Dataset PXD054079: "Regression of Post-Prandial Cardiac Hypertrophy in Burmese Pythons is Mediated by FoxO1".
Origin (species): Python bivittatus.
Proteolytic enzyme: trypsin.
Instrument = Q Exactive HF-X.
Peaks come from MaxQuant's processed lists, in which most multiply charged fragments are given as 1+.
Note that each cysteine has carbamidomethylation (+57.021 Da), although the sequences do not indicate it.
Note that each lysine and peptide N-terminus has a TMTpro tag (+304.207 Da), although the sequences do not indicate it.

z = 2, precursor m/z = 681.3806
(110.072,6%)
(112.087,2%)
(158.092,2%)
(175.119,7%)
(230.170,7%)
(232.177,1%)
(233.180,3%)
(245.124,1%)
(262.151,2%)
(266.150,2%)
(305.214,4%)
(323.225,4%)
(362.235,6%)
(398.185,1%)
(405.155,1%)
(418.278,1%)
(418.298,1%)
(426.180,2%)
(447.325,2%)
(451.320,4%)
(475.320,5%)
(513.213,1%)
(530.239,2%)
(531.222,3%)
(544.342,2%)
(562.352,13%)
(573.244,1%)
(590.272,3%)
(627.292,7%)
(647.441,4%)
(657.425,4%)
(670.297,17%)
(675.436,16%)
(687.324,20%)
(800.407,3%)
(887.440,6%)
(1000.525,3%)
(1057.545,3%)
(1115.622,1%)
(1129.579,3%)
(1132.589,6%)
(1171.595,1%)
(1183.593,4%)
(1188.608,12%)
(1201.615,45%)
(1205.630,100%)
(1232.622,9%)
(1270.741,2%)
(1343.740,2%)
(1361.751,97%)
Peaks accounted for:
- imm(R-NH3), 112.09
- y1-NH3+, 158.09
- y1+, 175.12
- y2-NH3+, 245.12
- y2+, 262.15
- internal-PPA, 266.15
- cleaved tag, 305.21
- b1+, 362.24
- y3-NH3+, 405.16
- internal-PPAC, 426.18
- a2+, 447.33
- b2+, 475.32
- internal-PPACS, 513.21
- b3-H2O+, 544.34
- b3+, 562.35
- y5-NH3+, 573.24
- y5+, 590.27
- a4+, 647.44
- b4-H2O+, 657.43
- y6-NH3+, 670.30
- b4+, 675.44
- y6+, 687.32
- y7+, 800.41
- y8+, 887.44
- y9+, 1000.53
- precursor+, 1361.75
Likeliest peptide: GLSLPPACSR, probability 0.99
Monoisotopic mass: 1360.7458 Da; Intensity explained: 49%; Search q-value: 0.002; Taxon: Python bivittatus; Neutral mass: 1360.747 Da; Residues whose order the peaks leave open: P6-C8